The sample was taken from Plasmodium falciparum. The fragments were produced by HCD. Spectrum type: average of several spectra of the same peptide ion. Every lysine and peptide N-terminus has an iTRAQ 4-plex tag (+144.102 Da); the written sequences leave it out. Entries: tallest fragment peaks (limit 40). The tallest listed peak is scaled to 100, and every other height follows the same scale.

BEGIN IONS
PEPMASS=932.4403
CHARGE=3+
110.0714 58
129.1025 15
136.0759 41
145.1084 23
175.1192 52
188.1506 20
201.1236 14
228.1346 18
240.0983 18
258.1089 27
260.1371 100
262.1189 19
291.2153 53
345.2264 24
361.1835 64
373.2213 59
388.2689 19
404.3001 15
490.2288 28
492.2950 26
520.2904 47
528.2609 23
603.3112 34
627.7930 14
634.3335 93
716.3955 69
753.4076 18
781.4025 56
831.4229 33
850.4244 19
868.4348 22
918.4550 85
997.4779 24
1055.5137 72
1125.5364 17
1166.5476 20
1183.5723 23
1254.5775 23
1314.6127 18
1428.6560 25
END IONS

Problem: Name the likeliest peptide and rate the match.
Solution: DIFNFSEQEINMQHSDILEGER (high, 99%)

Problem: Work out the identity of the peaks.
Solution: 260.1371 (b1) | 634.3335 (b4) | 918.4550 (y8) | 1055.5137 (y9) | 716.3955 (y6) | 361.1835 (y3) | 373.2213 (b2) | 110.0714 (Imm-H) | 781.4025 (b5) | 175.1192 (y1) | 520.2904 (b3) | 603.3112 (y5) | 831.4229 (y7) | 490.2288 (y4) | 258.1089 (internal EQ) | 492.2950 (a3) | 1428.6560 (y12) | 997.4779 (b7) | 345.2264 (a2) | 528.2609 (y9(2+)) | 1254.5775 (b9) | 145.1084 (intact tag) | 1183.5723 (y10) | 868.4348 (b6) | 1166.5476 (y10-17) | 262.1189 (internal FN) | 850.4244 (b6-18) | 240.0983 (internal EQ-18) | 753.4076 (a5) | 228.1346 (internal IN) | 1314.6127 (y11) | 1125.5364 (b8)

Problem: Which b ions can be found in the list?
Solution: b1, b2, b3, b4, b5, b6, b7, b8 and b9.

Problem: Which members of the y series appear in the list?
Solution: y1, y3, y4, y5, y6, y7, y8, y9, y10, y11 and y12.

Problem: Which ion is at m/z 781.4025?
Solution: The signal at m/z 781.4025 is annotated b5: the first 5 residues (DIFNF), charge 1+.